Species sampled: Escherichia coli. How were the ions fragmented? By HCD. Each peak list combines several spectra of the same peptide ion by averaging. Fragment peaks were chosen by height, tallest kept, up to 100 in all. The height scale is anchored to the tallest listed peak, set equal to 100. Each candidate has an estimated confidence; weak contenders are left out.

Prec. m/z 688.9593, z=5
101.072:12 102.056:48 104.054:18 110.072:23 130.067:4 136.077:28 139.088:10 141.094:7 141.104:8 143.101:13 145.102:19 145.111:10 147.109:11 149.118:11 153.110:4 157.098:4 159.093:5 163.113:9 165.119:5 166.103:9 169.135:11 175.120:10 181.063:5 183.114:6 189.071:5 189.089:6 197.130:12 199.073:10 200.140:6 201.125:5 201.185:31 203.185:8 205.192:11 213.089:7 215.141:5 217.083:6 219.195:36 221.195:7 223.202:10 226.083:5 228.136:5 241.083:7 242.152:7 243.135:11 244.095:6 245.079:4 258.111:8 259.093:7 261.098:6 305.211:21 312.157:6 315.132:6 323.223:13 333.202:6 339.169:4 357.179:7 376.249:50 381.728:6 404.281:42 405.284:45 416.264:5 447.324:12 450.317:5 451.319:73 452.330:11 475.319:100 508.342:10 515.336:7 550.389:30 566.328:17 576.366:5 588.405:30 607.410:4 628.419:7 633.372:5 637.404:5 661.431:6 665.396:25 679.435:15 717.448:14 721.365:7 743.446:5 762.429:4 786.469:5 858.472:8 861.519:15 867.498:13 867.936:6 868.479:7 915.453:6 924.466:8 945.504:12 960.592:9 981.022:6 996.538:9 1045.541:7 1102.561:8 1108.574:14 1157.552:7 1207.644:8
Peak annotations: 101.07: imm(Q), 102.06: imm(E), 104.05: imm(M), 305.21: intact tag, 315.13: internal QEG, 357.18: internal DQL, 376.25: b1, 447.32: a2, 451.32: y1, 452.33: y1 M+1, 475.32: b2, 550.39: y2, 588.41: b3, 661.43: y3-H2O, 679.44: y3, 717.45: b4, 786.47: b5-H2O, 867.50: y5, 867.94: b13(2+), 915.45: b14-H2O(2+), 924.47: b14(2+), 981.02: b15(2+), 996.54: y6, 1045.54: b16(2+), 1102.56: b17(2+)
Best candidate: [iTRAQ8plex]-AVIESEN[Deamidated]SAERDQLLENLQEGMEVK[iTRAQ8plex]
How sure: 98%
Runners-up: nothing close
Calculated mass: 3439.7602 Da; Explained intensity: 41%; Backbone bonds with an ion: 14 of 24; Source protein: Small ribosomal subunit protein bS1 (rpsA, P0AG67); Location: 172-196